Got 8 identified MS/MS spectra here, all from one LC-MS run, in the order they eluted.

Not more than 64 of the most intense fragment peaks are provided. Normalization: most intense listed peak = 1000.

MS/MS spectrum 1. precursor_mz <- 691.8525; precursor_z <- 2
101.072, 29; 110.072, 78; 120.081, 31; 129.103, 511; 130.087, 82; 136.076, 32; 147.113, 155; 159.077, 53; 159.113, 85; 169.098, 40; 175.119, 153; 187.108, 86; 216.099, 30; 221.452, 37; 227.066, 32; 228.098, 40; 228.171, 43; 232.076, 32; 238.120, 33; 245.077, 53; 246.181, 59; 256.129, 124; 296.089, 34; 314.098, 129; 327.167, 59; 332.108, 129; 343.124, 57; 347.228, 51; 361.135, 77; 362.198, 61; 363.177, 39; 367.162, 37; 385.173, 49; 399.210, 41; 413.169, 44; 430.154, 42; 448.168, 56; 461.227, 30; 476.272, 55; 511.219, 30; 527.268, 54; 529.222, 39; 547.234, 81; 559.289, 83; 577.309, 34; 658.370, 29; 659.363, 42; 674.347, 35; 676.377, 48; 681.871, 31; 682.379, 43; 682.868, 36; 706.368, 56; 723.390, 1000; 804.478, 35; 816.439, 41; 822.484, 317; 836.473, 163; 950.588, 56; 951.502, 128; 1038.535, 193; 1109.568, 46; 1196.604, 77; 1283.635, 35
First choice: VSSASDIPVQSHR
ID confidence: 99%
Modifications: none | Mass error: -3.3 ppm | Protein: Utrophin (UTRN, P46939) | Neutral mass: 1381.690 Da
Peak assignments: y6 723.39, y9 1038.54, y7 836.47, y1 175.12, y8 951.50, b3-H2O 256.13, b2 187.11, a2 159.11, b6 547.23, immonium H 110.07, y11 1196.60, internal SASD 361.14, y6++ 362.20, b4-H2O 327.17, y6-NH3 706.37, y4 527.27, internal SA 159.08, y10 1109.57, y3 399.21, b2-H2O 169.10, b6-H2O 529.22, y12 1283.64, internal QS 216.10, immonium Q 101.07

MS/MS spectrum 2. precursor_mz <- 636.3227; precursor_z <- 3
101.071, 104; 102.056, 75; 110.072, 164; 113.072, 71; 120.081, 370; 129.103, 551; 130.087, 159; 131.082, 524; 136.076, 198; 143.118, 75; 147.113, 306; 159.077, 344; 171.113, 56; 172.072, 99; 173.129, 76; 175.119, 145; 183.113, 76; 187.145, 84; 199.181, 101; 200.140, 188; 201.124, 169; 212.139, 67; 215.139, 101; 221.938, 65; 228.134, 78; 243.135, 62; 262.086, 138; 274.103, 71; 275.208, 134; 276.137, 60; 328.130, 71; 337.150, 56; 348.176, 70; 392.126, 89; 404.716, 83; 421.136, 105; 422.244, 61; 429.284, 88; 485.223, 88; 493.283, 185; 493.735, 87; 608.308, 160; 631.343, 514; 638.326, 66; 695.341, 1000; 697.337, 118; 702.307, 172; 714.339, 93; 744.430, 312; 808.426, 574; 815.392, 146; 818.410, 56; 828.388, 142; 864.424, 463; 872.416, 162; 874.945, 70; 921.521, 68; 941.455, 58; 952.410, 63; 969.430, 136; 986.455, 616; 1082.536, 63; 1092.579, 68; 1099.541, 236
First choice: SANGDKEIGNIISDAM[+15.9949]KK
ID confidence: 99%
Modifications: oxidation on M16 | Mass error: -0.2 ppm | Protein: 60 kDa heat shock protein, mitochondrial (HSPD1, P10809) | Neutral mass: 1905.946 Da
Peak assignments: y6 695.34, b10 986.46, y7 808.43, y1-H2O 129.10, a2 131.08, y6-CH4SO 631.34, b2 159.08, y7-CH4SO 744.43, y1 147.11, b11 1099.54, internal NI-CO 200.14, y4 493.28, b7 702.31, internal IS 201.12, b9 872.42, y5 608.31, y1-NH3 130.09, b8 815.39, b10-NH3 969.43, y2 275.21, internal EI-CO 215.14, internal NG 172.07, y4-CH4SO 429.28, b10-NH3++ 485.22, b10++ 493.74, y7++ 404.72, internal NI 228.13, internal IS-CO 173.13, internal IS-H2O 183.11, immonium E 102.06, internal IG-CO 143.12, internal SDA 274.10, y6++ 348.18, y16++ 874.95, y10 1092.58, internal EI 243.14, y3 422.24, internal M[+15.9949]K 276.14, internal IG 171.11

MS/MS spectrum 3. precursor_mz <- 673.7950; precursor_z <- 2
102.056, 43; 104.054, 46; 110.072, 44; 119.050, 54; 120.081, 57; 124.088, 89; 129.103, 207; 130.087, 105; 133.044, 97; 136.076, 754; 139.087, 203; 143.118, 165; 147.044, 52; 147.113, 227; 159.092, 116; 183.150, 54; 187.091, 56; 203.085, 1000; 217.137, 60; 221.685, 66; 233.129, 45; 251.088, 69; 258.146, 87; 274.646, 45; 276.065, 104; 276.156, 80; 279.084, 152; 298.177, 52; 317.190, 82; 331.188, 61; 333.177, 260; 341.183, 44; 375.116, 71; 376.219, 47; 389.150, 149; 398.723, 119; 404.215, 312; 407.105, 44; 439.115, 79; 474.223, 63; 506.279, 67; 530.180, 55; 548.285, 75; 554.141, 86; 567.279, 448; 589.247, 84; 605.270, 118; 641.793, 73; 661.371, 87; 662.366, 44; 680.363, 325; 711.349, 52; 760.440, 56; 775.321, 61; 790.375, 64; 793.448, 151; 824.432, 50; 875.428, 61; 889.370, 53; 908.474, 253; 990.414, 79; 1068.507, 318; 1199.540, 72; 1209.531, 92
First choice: M[+15.9949]MC[+57.0215]DIIYAGEK
ID confidence: 85%
Competing matches: MM[+15.9949]C[+57.0215]DIIYAGEK (prob. 10%)
Modifications: oxidation on M1 and carbamidomethylation on C3 | Mass error: +2.8 ppm | Protein: Enoyl-CoA hydratase, mitochondrial (ECHS1, P30084) | Neutral mass: 1345.575 Da
Peak assignments, assuming the first: immonium Y 136.08, y5 567.28, y6 680.36, y9 1068.51, y4 404.22, y3 333.18, y8 908.47, y1 147.11, y1-H2O 129.10, b2 279.08, y7 793.45, internal C[+57.0215]DI 389.15, y1-NH3 130.09, internal C[+57.0215]D 276.07, immonium C(cam) 133.04, y2-H2O 258.15, b4 554.14, y2 276.16, b3 439.12, p-CH4SO++ 641.79, y10 1199.54, b3-CH4SO 375.12, a2 251.09, immonium M 104.05, internal MC[+57.0215]D 407.11, immonium E 102.06

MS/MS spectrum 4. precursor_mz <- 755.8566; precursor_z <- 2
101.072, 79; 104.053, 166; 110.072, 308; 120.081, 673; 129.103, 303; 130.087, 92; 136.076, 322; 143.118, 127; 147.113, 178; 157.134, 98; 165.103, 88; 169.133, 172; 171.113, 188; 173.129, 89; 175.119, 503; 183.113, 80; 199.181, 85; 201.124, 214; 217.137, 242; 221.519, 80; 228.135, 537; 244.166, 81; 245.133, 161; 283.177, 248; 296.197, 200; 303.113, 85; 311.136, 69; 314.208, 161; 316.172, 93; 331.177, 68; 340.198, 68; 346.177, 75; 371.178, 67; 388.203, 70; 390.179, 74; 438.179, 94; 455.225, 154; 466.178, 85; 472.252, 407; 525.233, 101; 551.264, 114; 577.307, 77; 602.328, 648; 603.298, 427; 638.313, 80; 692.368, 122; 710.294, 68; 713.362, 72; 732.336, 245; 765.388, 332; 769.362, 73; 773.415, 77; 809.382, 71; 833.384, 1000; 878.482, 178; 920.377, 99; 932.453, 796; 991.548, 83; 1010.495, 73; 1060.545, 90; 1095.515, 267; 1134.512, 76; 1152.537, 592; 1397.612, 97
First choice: LGGMGYVTEMPAER
ID confidence: 99%
Modifications: none | Mass error: +2.0 ppm | Protein: Short-chain specific acyl-CoA dehydrogenase, mitochondrial (ACADS, P16219) | Neutral mass: 1509.699 Da
Peak assignments: y7 833.38, y8 932.45, y10 1152.54, b3 228.14, y1 175.12, y5 603.30, y4 472.25, immonium Y 136.08, y9 1095.52, y6 732.34, internal VT 201.12, b2 171.11, immonium M 104.05, y4-NH3 455.23, a2 143.12, y13 1397.61, internal VT-CO 173.13, internal GGMG 303.11, internal VT-H2O 183.11

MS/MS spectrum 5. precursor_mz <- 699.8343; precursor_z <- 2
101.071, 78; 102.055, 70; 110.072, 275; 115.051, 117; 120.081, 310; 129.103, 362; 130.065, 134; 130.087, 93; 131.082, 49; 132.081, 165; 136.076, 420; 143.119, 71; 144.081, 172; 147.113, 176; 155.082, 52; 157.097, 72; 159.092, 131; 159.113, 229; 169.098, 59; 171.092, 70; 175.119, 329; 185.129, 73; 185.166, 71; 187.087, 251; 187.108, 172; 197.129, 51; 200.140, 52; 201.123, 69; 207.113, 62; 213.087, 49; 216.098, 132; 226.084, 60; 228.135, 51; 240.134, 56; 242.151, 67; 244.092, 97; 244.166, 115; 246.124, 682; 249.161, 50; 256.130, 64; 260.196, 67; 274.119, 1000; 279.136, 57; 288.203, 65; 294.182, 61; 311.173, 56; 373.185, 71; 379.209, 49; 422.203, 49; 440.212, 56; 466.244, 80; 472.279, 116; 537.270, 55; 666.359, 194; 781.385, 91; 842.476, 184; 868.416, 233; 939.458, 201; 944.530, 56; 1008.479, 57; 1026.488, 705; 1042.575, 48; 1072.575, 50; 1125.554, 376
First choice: SWVSASDTVSGFR
ID confidence: 99%
Modifications: none | Mass error: -2.5 ppm | Protein: Fibronectin (FN1, P02751) | Neutral mass: 1397.654 Da
Peak assignments: b2 274.12, y10 1026.49, a2 246.12, y11 1125.55, y1 175.12, immonium F 120.08, y8 868.42, internal VS-CO 159.11, y9 939.46, y6 666.36, internal VS 187.11, immonium W 159.09, y7 781.39, y4 466.24, b3 373.19, internal TV 201.12, internal VS-H2O 169.10, y10-H2O 1008.48, y3 379.21

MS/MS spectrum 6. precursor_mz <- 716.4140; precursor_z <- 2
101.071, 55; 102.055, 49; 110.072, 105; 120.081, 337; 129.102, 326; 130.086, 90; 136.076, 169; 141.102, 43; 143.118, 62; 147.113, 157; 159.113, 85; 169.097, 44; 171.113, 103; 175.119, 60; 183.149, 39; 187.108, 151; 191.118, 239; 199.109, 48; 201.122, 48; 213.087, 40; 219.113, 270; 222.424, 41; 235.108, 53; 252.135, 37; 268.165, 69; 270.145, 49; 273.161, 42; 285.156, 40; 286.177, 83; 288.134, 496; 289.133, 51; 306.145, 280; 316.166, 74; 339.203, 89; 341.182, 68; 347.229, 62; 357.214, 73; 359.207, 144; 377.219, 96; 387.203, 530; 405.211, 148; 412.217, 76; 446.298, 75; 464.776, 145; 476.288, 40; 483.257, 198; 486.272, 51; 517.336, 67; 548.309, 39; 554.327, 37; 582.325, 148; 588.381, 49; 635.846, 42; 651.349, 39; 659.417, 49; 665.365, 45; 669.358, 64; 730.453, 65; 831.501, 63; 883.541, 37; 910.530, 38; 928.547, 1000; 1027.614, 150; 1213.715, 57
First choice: AFSVVPTAAAAVSLK
ID confidence: 99%
Modifications: none | Mass error: +0.1 ppm | Protein: Complement C4-A (C4A, P0C0L4) | Neutral mass: 1430.813 Da
Peak assignments: y10 928.55, b4-H2O 387.20, b3-H2O 288.13, immonium F 120.08, y1-H2O 129.10, b3 306.15, b2 219.11, a2 191.12, internal PTAAAA 483.26, y1 147.11, internal SV 187.11, y11 1027.61, b4 405.21, y10++ 464.78, internal AV 171.11, a4 377.22, y1-NH3 130.09, internal SV-CO 159.11, internal SVV 286.18, internal PTAAA 412.22, y4 446.30, y8-NH3++ 357.21, internal SVV-H2O 268.17, internal PTAA 341.18, y5 517.34, y9 831.50, y3 347.23, internal AV-CO 143.12, y13 1213.72, internal FS 235.11, b5-H2O 486.27, internal PTA 270.15, internal PT 199.11, internal SL 201.12, internal SV-H2O 169.10, internal AAAA 285.16, y10-H2O 910.53, internal PTA-H2O 252.14

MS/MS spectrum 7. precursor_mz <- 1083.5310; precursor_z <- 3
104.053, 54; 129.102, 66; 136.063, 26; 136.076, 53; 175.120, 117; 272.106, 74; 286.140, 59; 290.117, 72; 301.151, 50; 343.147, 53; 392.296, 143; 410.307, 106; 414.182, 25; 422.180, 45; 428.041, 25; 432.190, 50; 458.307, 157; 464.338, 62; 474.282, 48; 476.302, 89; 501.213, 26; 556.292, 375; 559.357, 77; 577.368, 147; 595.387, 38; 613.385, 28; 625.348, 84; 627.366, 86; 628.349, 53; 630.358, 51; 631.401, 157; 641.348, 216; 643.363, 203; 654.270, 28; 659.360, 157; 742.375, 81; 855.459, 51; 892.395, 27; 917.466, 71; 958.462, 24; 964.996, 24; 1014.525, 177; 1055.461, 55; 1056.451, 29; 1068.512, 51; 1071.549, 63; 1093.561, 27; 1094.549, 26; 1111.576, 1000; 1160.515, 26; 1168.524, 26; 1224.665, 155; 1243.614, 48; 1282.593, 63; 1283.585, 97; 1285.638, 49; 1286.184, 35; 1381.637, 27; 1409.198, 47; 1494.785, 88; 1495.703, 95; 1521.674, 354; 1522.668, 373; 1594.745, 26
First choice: MGTAASC[+57.0215]YDVQVIDDKGNVLPPGTEGDIGIR
ID confidence: 90%
Modifications: carbamidomethylation on C7 | Mass error: +6.8 ppm | Protein: Acyl-coenzyme A synthetase ACSM2B, mitochondrial (ACSM2B, Q68CK6) | Neutral mass: 3247.571 Da
Peak assignments: y11 1111.58, y11++ 556.29, y10 1014.53, y4 458.31, y12 1224.67, y1 175.12, y15 1494.79, y7-NH3 742.38, b3-H2O 272.11, b3 290.12, y9 917.47, internal GDI 286.14, immonium M 104.05, immonium Y 136.08, b4-H2O 343.15, y6 630.36, b5 432.19, internal DKG 301.15, y24++ 1285.64, y26++ 1409.20, y11-H2O 1093.56, y11-NH3 1094.55, b6-H2O 501.21, b5-H2O 414.18

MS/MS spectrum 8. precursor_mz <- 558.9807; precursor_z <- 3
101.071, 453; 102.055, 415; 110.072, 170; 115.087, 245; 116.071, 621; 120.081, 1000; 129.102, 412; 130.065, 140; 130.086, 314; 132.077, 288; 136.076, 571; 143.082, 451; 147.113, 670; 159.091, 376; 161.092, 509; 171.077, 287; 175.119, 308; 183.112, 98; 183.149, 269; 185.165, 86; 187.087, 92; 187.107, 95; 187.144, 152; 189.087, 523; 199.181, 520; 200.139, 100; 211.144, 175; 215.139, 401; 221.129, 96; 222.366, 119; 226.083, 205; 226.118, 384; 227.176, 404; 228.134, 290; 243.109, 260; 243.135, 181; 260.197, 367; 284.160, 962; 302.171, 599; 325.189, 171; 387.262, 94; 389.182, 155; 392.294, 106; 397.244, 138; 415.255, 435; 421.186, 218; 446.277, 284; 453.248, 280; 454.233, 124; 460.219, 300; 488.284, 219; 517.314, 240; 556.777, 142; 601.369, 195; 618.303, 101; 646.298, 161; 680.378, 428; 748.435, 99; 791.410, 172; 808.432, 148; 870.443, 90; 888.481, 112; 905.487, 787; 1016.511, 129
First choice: STLLINQPQYAWLK
ID confidence: 99%
Modifications: none | Mass error: +3.7 ppm | Protein: Alpha-aminoadipic semialdehyde dehydrogenase (ALDH7A1, P49419) | Neutral mass: 1673.920 Da
Peak assignments: b3-H2O 284.16, y7 905.49, y1 147.11, b3 302.17, immonium Y 136.08, b2 189.09, internal LL-CO 199.18, a2 161.09, immonium Q 101.07, b4 415.26, y5 680.38, y1-H2O 129.10, internal LL 227.18, internal TL 215.14, internal QP 226.12, immonium W 159.09, y2 260.20, y1-NH3 130.09, internal PQYA 460.22, internal IN 228.13, b2-H2O 171.08, y3 446.28, y7++ 453.25, internal NQ 243.11, y4 517.31, internal YAW 421.19, y6-NH3 791.41, internal PQYAW 646.30, internal PQY 389.18, internal TL-CO 187.14, y6 808.43, b4-H2O 397.24, y8-NH3 1016.51, internal IN-CO 200.14, a4 387.26

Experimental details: Sample from Homo sapiens. Recorded for this sample: material: liver tissue; method: LC-MS/MS, Q Exactive HF. The experiment used HCD for fragmentation.